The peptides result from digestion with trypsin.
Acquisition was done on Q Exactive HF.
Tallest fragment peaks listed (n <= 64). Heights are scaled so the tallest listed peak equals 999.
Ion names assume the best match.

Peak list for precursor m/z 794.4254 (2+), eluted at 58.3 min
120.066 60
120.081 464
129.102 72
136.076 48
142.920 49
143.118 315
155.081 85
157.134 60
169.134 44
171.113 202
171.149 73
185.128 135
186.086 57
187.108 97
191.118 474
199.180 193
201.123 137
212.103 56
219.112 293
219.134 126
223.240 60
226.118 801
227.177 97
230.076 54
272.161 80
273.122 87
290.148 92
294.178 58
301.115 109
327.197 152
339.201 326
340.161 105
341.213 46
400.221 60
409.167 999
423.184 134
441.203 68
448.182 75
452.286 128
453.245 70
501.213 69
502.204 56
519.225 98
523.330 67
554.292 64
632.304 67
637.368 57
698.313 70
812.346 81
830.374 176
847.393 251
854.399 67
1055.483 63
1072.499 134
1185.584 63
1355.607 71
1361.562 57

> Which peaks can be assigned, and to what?
y1 120.066; Imm-F 120.081; a2 191.118; y2-H2O 201.123; b2 219.112; y2 219.134; y3-H2O 272.161; b3 290.148; internal AND 301.115; internal PQL 339.201; internal NPQ 340.161; internal FAND 448.182; internal PQLI 452.286; internal NPQL 453.245; b5-H2O 501.213; b5 519.225; b6 632.304; b8-NH3 830.374; b8 847.393; b10-NH3 1055.483; b10 1072.499; b11 1185.584

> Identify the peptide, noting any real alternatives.
AFANDLTNPQLIAVT
Chance of being right: 99%

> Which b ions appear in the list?
b2, b3, b5, b6, b8, b10 and b11.

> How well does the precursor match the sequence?
Calculated m/z: 794.4225; error: +3.7 ppm.

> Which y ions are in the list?
y1 and y2.